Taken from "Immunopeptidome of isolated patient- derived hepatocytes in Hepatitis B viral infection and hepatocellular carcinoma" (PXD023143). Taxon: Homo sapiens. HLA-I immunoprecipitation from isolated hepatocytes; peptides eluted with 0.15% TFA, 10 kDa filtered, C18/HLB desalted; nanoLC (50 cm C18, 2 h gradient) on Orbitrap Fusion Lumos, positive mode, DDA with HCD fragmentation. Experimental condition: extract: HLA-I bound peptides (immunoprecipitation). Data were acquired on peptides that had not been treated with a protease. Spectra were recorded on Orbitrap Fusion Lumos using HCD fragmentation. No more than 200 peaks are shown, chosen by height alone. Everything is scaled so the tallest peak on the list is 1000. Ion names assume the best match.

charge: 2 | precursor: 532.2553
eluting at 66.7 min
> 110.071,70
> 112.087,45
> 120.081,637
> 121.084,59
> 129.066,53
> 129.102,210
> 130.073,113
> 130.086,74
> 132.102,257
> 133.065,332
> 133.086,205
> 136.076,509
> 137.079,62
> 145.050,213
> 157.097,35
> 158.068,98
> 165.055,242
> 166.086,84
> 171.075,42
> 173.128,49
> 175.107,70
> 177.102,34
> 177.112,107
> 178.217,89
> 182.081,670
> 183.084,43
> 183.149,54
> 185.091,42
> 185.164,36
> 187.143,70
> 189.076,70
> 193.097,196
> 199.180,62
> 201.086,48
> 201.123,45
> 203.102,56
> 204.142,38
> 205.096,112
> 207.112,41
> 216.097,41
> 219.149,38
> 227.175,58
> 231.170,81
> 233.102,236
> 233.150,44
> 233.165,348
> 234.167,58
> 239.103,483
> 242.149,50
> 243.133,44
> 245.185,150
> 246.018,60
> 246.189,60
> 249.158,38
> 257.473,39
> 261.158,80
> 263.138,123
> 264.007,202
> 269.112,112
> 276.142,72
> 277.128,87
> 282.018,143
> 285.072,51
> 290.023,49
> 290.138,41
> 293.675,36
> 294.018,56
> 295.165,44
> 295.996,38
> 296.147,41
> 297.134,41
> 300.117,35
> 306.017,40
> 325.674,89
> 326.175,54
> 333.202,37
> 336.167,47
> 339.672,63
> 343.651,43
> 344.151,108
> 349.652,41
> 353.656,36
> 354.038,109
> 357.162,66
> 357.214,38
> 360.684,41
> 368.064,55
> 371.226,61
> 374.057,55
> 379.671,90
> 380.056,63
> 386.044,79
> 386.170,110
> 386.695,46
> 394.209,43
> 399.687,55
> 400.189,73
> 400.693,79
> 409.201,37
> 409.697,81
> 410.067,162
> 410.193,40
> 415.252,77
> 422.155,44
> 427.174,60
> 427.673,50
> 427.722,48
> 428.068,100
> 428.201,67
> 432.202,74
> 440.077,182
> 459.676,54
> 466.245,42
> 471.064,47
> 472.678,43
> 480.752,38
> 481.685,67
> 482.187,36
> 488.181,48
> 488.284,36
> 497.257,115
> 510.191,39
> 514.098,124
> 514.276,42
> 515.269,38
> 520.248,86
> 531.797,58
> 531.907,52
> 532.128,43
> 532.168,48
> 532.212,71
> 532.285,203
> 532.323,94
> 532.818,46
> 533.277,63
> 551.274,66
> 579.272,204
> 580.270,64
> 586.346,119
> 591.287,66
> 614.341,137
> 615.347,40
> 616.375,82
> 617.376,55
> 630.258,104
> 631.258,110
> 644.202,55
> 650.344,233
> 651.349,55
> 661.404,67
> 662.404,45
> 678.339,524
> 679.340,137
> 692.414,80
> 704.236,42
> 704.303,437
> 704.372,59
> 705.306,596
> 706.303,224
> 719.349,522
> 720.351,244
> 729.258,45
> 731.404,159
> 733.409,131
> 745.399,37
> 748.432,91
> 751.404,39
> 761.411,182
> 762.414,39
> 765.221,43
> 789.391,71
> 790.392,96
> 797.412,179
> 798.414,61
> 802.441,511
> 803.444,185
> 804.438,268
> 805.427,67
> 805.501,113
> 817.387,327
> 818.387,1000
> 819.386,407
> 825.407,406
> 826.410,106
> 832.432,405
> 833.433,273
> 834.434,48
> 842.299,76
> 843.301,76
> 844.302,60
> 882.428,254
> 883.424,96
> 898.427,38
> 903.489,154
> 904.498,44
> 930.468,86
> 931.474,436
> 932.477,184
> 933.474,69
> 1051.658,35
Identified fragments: 182.081 [y1]; 239.103 [y2]; 386.170 [y3]; 432.202 [b4]; 579.272 [b5]; 290.138 [b5^2+]; 678.339 [b6]; 339.672 [b6^2+]; 825.407 [b7]; 882.428 [b8]; 515.269 [b5-CH4SO]; 614.341 [b6-CH4SO]; 761.411 [b7-CH4SO]; 551.274 [a5]; 650.344 [a6]; 797.412 [a7]; 394.209 [int FVF]; 112.087 [imm. R-NH3]; 120.081 [imm. F]; 136.076 [imm. Y]; 121.084 [imm. F 13C]; 137.079 [imm. Y 13C]; 183.084 [y1 13C]; 615.347 [b6-CH4SO 13C]; 651.349 [a6 13C]; 679.340 [b6 13C]; 762.414 [b7-CH4SO 13C]; 798.414 [a7 13C]; 826.410 [b7 13C]; 883.424 [b8 13C]
Proposed sequence: ARGM[Oxidation]FVFGY (almost certain)
Modifications: oxidation on M4 | Elemental formula: C50H70N12O12S | Monoisotopic mass: 1062.4957 Da | Intensity explained: 24% | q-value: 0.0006 | Source protein: ER degradation-enhancing alpha-mannosidase-like protein 1 (EDEM1, Q92611) | Taxon: Homo sapiens | Precursor neutral mass: 1062.496 Da